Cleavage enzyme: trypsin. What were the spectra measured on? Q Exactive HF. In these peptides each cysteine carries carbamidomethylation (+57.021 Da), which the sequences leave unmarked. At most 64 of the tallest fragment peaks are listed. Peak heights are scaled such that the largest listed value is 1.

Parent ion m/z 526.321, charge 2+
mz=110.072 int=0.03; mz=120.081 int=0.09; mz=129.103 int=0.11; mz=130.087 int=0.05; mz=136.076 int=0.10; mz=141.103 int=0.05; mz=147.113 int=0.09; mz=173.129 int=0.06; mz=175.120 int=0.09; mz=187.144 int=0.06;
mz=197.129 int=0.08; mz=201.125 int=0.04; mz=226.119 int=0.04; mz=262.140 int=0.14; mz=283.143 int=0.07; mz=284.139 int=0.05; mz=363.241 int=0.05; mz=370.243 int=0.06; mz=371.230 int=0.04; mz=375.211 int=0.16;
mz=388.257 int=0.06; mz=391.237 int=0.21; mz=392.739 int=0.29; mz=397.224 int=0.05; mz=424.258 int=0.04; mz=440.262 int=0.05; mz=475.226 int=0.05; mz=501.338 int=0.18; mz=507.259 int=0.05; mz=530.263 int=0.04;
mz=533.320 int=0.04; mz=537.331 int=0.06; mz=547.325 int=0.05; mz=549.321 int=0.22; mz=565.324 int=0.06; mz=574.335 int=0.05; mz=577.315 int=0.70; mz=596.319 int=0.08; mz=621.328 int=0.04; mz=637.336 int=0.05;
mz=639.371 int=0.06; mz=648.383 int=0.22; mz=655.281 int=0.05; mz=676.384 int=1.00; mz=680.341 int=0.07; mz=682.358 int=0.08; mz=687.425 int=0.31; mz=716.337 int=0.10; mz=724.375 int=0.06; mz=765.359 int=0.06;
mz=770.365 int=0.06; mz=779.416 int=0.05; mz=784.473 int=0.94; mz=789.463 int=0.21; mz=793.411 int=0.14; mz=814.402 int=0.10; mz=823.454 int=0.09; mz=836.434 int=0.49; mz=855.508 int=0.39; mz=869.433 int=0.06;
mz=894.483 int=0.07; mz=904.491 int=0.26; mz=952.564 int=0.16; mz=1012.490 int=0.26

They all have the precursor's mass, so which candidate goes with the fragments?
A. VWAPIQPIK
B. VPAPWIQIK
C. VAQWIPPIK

B
Matched b and y ions per candidate: 2 for A, 9 for B and 2 for C.

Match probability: 0.99
Peak labels: 784.473 is y6; 855.508 is y7; 687.425 is y5; 392.739 is y6++; 501.338 is y4; 952.564 is y8; 129.103 is y1-H2O; 147.113 is y1; 197.129 is b2; 370.243 is y3-H2O; 388.257 is y3; 130.087 is y1-NH3; 397.224 is internal PWI; 371.230 is y3-NH3